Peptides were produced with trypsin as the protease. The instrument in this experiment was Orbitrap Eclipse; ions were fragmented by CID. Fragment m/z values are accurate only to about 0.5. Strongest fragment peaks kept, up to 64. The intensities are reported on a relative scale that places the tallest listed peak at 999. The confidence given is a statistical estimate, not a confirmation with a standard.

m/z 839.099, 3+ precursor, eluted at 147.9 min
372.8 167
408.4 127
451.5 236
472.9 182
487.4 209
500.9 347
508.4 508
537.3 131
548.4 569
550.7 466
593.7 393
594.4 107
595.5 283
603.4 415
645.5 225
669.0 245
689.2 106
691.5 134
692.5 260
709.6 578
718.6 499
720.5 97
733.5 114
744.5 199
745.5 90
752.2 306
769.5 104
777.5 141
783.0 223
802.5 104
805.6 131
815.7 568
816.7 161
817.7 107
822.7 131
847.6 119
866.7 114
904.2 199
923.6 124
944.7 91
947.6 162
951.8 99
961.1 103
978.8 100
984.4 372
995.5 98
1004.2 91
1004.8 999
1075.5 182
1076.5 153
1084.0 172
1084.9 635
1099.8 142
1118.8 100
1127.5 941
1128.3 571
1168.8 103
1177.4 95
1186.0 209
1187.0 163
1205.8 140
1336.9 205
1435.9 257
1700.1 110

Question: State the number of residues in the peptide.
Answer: Residues: 19.

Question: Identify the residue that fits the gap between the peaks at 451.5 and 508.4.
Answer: The step is 56.9; glycine (G) has residue mass 57.0 and matches it.

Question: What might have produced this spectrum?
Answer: [TMTpro]-AGTGEGGLEEMVEELNSGK[TMTpro] 99%

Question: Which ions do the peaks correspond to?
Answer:
b17++: 1004.8
y4: 709.6
y2: 508.4
b12++: 718.6
b10++: 603.4
y3: 595.5
y4-NH3 or a5: 692.5
b12: 1435.9
b11++: 669.0
y1: 451.5
b13++: 783.0
b11: 1336.9
b15++: 904.2
b8: 947.6
b6: 777.5
b10: 1205.8
y4-H2O: 691.5
y5: 822.7
b14++: 847.6
b10-H2O++: 594.4
b16++: 961.1
y6: 951.8
b5 or y10++: 720.5

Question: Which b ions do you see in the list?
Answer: b6, b8, b10, b11, b12, b13, b14, b15, b16 and b17.

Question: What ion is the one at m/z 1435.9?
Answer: m/z 1435.9 represents b12, namely the first 12 residues (AGTGEGGLEEMV), charge 1+.

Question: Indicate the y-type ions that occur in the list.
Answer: y1, y2, y3, y4, y5 and y6.

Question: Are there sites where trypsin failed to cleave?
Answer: The peptide contains none.